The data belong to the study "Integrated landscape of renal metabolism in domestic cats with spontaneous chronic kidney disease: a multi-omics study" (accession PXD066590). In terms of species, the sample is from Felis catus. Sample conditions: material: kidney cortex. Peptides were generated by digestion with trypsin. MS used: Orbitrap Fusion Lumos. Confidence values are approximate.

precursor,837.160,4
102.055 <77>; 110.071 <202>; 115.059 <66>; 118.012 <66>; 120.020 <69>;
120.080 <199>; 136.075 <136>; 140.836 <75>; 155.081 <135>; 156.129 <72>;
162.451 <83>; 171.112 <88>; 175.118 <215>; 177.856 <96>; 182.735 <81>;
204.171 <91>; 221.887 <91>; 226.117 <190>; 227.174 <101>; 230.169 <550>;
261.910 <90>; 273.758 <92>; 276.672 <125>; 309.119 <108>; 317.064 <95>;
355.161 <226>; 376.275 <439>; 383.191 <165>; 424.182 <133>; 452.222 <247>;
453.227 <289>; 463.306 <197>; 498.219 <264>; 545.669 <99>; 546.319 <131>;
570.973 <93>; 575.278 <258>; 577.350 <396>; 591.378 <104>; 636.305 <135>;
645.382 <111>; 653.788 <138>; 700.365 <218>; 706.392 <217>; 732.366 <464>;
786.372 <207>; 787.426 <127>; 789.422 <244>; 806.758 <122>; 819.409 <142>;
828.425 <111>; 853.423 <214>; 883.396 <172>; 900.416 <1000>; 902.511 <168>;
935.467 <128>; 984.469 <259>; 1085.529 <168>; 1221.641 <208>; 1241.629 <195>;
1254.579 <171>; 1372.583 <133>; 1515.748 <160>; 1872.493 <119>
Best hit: [TMT6plex]-AC[Carbamidomethyl]NPNNPQEC[Carbamidomethyl]LLLEPGLDDIM[Oxidation]ENSK[TMT6plex]
Confidence: 90%
Chemical formula: C134[13C]8H231N35[15N]2O49S3; Share of listed intensity explained: 47%; Backbone bonds with an ion: 10 of 24; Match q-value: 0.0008; Taxon: Felis catus
Labelled peaks:
900.416	b6
230.169	whole tag
732.366	y11++
376.275	y1
577.350	y3
498.219	internal-PGLDD
575.278	b3
355.161	internal-PQE
700.365	y11-CH4SO++
706.392	y4
853.423	y5
786.372	b5
463.306	y2
883.396	b6-NH3
1254.579	b9
902.511	y6-CH4SO
383.191	internal-PGLD
102.055	imm. E